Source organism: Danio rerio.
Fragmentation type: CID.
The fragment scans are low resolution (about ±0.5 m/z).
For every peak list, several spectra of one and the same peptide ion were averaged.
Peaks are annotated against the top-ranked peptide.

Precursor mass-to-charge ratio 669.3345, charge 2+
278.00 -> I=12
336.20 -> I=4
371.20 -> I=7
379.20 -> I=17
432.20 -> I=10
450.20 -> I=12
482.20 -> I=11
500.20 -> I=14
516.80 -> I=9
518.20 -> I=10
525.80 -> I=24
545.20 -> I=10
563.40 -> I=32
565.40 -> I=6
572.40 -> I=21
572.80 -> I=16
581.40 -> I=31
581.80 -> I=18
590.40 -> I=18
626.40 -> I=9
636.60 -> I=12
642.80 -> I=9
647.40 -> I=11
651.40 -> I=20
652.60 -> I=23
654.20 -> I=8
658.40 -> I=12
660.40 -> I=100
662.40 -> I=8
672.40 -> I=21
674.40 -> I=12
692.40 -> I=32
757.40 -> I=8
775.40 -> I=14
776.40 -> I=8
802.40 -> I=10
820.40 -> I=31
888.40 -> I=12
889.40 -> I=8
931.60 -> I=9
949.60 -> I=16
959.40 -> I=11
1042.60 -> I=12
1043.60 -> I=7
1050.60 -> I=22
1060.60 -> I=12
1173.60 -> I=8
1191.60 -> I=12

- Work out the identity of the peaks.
  379.20: y3; 450.20: y4; 563.40: y5; 692.40: y6; 820.40: y7; 949.60: y8; 1050.60: y9; 525.80: y9++; 590.40: y10++; 518.20: b5; 775.40: b7; 888.40: b8; 959.40: b9; 1060.60: b10; 1191.60: b11; 674.40: y6-H2O; 581.40: y10-H2O++; 371.20: b4-H2O; 500.20: b5-H2O; 757.40: b7-H2O; 1042.60: b10-H2O; 1173.60: b11-H2O; 660.40: p-H2O++; 776.40: b7 isotope; 889.40: b8 isotope

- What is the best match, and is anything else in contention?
  SAETEKELATMK (near certain)

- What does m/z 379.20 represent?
  Ion y3 is the peak at m/z 379.20: the last 3 residues (TMK), charge 1+.

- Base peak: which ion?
  The peak at m/z 660.40 comes from p-H2O++, that is, the whole peptide after loss of water.

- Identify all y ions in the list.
  y3, y4, y5, y6, y7, y8, y9 and y10.

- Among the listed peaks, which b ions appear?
  b5, b7, b8, b9, b10 and b11.